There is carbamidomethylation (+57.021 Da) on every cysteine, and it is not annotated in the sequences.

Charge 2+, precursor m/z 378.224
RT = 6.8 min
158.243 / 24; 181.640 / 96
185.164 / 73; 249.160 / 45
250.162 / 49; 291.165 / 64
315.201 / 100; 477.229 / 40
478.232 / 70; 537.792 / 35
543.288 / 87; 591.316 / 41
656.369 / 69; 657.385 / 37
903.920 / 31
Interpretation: VLNNPAK
How sure: 95%
Modified residues: none; Calculated mass: 754.4337 Da; Explained intensity: 43%; Bond coverage: 3 of 6; Protein match: Histone chaperone ASF1 (ASF1, P32447); Observed mass: 754.433 Da; Residues the ladder does not order: P5-K7
Peak assignments:
158.243 / 24 = ?; 181.640 / 96 = ?
185.164 / 73 = a2; 249.160 / 45 = ?
250.162 / 49 = ?; 291.165 / 64 = ?
315.201 / 100 = y3; 477.229 / 40 = ?
478.232 / 70 = ?; 537.792 / 35 = ?
543.288 / 87 = y5; 591.316 / 41 = b6-H2O
656.369 / 69 = y6; 657.385 / 37 = ?
903.920 / 31 = ?

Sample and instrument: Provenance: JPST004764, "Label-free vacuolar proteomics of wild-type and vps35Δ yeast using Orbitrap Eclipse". The analysed material came from Saccharomyces cerevisiae. Vacuole isolation from stationary-phase cells; digestion with the Preomics iST kit; label-free DDA on an Orbitrap Eclipse with FAIMS (-45/-65 V); Proteome Discoverer search against UniProt yeast, 1% FDR. Conditions of this sample: strain: BY4741; material: isolated vacuoles; genotype: vps35 deletion; time: stationary phase. Proteolysis was carried out with trypsin. Acquisition: HCD on Orbitrap Eclipse.